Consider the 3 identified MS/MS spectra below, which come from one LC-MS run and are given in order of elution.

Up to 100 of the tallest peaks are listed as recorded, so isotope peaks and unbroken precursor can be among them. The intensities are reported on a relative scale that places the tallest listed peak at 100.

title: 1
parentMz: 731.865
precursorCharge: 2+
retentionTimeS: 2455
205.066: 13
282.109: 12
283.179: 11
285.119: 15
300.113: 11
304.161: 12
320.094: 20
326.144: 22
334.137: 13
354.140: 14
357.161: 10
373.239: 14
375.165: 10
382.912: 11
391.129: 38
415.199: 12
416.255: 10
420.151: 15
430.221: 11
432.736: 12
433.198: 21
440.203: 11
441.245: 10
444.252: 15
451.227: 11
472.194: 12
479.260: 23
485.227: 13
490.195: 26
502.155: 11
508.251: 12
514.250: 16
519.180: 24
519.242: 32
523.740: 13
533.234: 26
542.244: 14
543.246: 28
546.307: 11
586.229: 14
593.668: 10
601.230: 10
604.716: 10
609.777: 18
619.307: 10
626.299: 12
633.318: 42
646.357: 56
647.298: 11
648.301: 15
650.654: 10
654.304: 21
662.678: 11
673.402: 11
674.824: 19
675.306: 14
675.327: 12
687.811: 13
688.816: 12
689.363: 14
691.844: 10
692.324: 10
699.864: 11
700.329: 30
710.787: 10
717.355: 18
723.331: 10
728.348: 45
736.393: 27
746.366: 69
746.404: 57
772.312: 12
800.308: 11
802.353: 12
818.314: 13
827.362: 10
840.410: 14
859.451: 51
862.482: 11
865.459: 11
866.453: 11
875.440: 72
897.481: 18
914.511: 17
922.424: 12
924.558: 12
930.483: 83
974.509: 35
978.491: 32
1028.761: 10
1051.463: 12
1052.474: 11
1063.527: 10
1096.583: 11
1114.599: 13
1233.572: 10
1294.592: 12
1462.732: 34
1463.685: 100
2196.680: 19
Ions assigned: 519.242 (y5), 746.366 (y7 +QV), 859.451 (y8 +I), 430.221 (y8++), 930.483 (y9 +A), 1114.599 (y11 +AL), 420.151 (b4), 533.234 (b5 +L), 717.355 (b7 +AI), 728.348 (y7-H2O), 1096.583 (y11-H2O), 285.119 (b3-CH4SO), 700.329 (b7-NH3), 689.363 (a7), 699.864 (precursor-CH4SO++)
Possible sequences:
#1 M[+15.9949]SNALAIQVDAEGK (0.90)
PTMs: oxidation on M1
Molecular formula: C60H103N17O23S
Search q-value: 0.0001
Order taken from the database: M1-N3, Q8-V9, D10-K14
Looks chimeric with: VAGM[+15.9949]DVELTVEER, charge 2, m/z 732.35; its peaks: 304.161 (y2), 375.165 (b4), 433.198 (y3), 490.195 (b5), 633.318 (y5), 746.404 (y6), 875.440 (y7), 974.509 (y8)

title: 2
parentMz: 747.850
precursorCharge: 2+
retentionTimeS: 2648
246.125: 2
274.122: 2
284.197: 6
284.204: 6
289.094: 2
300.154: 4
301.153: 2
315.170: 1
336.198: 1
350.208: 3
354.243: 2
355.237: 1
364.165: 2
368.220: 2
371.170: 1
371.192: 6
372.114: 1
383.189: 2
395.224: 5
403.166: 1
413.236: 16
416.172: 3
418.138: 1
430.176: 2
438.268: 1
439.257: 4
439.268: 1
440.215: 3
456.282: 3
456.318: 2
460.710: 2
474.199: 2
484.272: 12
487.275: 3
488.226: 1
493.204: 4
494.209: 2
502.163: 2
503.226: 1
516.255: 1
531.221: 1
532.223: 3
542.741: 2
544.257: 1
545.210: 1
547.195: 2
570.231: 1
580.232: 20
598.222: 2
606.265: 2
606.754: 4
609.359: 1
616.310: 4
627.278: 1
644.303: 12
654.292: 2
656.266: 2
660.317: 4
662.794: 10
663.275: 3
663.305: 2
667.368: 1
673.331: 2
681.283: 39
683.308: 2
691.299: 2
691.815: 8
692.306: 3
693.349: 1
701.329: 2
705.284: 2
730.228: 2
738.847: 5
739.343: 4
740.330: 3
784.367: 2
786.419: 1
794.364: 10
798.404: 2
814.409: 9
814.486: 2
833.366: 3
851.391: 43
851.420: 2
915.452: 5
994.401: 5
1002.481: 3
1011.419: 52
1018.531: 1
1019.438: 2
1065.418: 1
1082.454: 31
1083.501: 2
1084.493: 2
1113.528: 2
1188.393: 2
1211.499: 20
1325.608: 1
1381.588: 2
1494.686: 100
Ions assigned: 364.165 (y3 +GC[+57.0215]K), 493.204 (y4 +E), 580.232 (y5 +S), 681.283 (y6 +T), 794.364 (y7 +L), 851.391 (y8 +G), 1011.419 (y9 +C[+57.0215]), 1082.454 (y10 +A), 1211.499 (y11 +E), 662.794 (y12++ +L), 1381.588 (y13 +G), 691.299 (y13++), 284.197 (b3 +LGL), 413.236 (b4 +E), 484.272 (b5 +A), 644.303 (b6 +C[+57.0215]), 701.329 (b7 +G), 814.409 (b8 +L), 915.452 (b9 +T), 1002.481 (b10 +S), 663.275 (y6-H2O), 833.366 (y8-H2O), 994.401 (y9-NH3), 1065.418 (y10-NH3), 395.224 (b4-H2O), 683.308 (b7-H2O), 1113.528 (b11-H2O), 456.282 (a5), 616.310 (a6), 673.331 (a7), 738.847 (precursor-H2O++), 1494.686 (precursor), 289.094 (int. AC[+57.0215]G), 300.154 (int. GLE), 371.192 (int. GLEA), 418.138 (int. EAC[+57.0215]G), 474.199 (int. LEAC[+57.0215]), 494.209 (y4 iso1), 739.343 (precursor-H2O++ iso1)
Possible sequences:
#1 LGLEAC[+57.0215]GLTSEGC[+57.0215]K (0.99)
PTMs: carbamidomethylation on C6 and carbamidomethylation on C13
Molecular formula: C60H103N17O23S2
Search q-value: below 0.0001
Order taken from the database: G12-K14

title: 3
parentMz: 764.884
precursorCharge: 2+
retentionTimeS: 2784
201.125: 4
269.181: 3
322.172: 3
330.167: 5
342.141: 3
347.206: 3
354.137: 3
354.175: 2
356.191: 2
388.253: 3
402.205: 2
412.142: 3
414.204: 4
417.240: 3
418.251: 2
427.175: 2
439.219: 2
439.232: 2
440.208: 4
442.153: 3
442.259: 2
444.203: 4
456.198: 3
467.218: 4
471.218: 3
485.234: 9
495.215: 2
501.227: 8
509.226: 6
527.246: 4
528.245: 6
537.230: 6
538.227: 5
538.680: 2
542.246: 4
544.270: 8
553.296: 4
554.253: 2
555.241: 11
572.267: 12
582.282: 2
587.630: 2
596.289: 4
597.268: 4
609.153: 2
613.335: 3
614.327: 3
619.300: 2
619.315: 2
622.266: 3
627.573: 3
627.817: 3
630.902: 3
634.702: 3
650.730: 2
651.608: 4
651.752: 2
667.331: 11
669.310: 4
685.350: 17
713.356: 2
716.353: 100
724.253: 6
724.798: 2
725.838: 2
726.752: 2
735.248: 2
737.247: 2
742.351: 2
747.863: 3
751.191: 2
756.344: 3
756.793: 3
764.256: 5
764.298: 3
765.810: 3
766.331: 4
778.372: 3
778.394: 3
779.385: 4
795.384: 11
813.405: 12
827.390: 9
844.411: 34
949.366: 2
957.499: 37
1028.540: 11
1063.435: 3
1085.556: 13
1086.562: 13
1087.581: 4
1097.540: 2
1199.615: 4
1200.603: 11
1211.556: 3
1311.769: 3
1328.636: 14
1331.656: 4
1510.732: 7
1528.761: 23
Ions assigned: 417.240 (y3 +LER), 619.300 (y5 +SD), 716.353 (y6 +P), 844.411 (y7 +Q), 957.499 (y8 +L), 1028.540 (y9 +A), 1085.556 (y10 +G), 1199.615 (y11 +N), 1328.636 (y12 +E), 201.125 (b2 +SL), 330.167 (b3 +E), 444.203 (b4 +N), 501.227 (b5 +G), 572.267 (b6 +A), 685.350 (b7 +L), 813.405 (b8 +Q), 827.390 (y7-NH3), 414.204 (y7-NH3++), 427.175 (b4-NH3), 554.253 (b6-H2O), 555.241 (b6-NH3), 667.331 (b7-H2O), 795.384 (b8-H2O), 544.270 (a6), 1528.761 (precursor), 356.191 (int. NGAL), 542.246 (int. PSDLE), 1086.562 (y10 iso1)
Possible sequences:
#1 SLENGALQPSDLER (0.99)
PTMs: none
Molecular formula: C63H105N19O25
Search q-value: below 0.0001
Order taken from the database: S1-L2, S10-D11, L12-R14

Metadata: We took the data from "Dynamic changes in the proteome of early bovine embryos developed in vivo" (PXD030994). Sample: Bos taurus. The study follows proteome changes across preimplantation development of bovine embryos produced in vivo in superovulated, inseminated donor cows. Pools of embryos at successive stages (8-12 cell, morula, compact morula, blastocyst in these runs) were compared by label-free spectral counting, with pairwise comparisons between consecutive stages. Experimental condition: strain: Holstein (donor dams); material: pooled embryos; setting: developed in vivo; time: blastocyst. Protein digestion was performed with trypsin. The peptides were measured on timsTOF Pro.